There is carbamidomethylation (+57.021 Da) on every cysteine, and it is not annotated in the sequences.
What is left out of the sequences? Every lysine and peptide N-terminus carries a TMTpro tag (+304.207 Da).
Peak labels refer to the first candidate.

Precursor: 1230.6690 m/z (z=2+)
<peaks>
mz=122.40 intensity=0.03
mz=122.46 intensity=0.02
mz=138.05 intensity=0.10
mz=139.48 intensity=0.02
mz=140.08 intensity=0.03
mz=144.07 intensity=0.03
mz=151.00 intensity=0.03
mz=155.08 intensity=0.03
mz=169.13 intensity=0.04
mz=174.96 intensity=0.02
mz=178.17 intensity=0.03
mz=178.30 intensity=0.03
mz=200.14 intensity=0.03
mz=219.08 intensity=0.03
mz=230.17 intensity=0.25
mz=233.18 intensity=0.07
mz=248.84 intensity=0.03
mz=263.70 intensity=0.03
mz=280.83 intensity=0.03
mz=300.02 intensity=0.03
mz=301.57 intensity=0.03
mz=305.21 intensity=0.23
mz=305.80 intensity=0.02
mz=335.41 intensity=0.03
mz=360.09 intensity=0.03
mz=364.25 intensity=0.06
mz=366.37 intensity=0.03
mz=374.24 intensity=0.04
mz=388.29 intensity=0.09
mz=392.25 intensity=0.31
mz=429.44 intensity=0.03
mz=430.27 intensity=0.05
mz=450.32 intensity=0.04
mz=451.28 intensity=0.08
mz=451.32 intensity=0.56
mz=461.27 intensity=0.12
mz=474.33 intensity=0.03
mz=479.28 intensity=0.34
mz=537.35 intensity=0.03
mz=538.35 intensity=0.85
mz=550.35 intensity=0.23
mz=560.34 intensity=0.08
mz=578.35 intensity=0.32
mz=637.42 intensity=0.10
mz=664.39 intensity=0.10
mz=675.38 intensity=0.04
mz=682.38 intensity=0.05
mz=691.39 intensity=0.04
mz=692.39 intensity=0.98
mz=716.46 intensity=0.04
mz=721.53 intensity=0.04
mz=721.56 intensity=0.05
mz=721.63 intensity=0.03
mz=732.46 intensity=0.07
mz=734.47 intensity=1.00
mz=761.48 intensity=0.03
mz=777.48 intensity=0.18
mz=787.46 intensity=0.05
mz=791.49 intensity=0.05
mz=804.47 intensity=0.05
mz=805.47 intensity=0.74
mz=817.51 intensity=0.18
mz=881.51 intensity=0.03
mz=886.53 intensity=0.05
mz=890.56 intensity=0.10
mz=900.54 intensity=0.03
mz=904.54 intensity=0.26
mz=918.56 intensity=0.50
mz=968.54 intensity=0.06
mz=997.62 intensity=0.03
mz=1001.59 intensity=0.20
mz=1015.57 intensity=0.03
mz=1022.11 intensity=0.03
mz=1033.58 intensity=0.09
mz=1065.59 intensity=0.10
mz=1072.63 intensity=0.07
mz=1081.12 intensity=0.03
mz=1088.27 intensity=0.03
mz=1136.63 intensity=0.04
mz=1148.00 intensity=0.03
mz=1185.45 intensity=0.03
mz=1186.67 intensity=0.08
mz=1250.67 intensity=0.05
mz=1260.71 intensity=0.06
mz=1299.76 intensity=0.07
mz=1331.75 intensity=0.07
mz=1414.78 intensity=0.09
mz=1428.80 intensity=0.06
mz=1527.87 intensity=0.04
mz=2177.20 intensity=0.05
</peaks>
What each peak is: 451.32 is y1+ +K, 538.35 is y2+ +S, 637.42 is y3+ +V, 734.47 is y4+ +P, 881.51 is y5+ +M[Oxidation], 968.54 is y6+ +S, 392.25 is b1+ +S, 479.28 is b2+ +S, 578.35 is b3+ +V, 692.39 is b4+ +N, 805.47 is b5+ +L, 918.56 is b6+ +L, 1065.59 is b7+ +M[Oxidation], 1136.63 is b8+ +A, 1250.67 is b9+ +N, 716.46 is y4-H2O+, 817.51 is y5-CH4SO+, 904.54 is y6-CH4SO+, 1033.58 is y7-CH4SO+, 1260.71 is y9-CH4SO+, 1331.75 is y10-CH4SO+, 461.27 is b2-H2O+, 560.34 is b3-H2O+, 787.46 is b5-H2O+, 900.54 is b6-H2O+, 1001.59 is b7-CH4SO+, 1072.63 is b8-CH4SO+, 1186.67 is b9-CH4SO+, 1299.76 is b10-CH4SO+, 1428.80 is b11-CH4SO+, 364.25 is a1+, 451.28 is a2+, 550.35 is a3+, 664.39 is a4+, 777.48 is a5+, 890.56 is a6+, 219.08 is internal-M[Oxidation]A, 305.21 is intact tag
Ranking:
  SSVNLLM[Oxidation]ANLESM[Oxidation]PVSK (confidence 99%)
Theoretical neutral mass: 2459.3261 Da
Mass error: -1.1 ppm
Share of listed intensity explained: 79%
Bonds covered: 15 of 16
Organism: Rattus norvegicus
Measured neutral mass: 2459.323 Da
Order taken from the database: L10-E11

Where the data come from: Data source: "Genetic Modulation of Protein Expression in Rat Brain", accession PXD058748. The specimen is from Rattus norvegicus. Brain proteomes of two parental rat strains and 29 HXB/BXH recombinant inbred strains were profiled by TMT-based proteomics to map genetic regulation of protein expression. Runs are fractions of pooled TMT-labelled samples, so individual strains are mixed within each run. Experimental condition: material: whole brain. The proteins had been digested by trypsin. For these measurements the instrument was Orbitrap Fusion and fragmentation was done by HCD.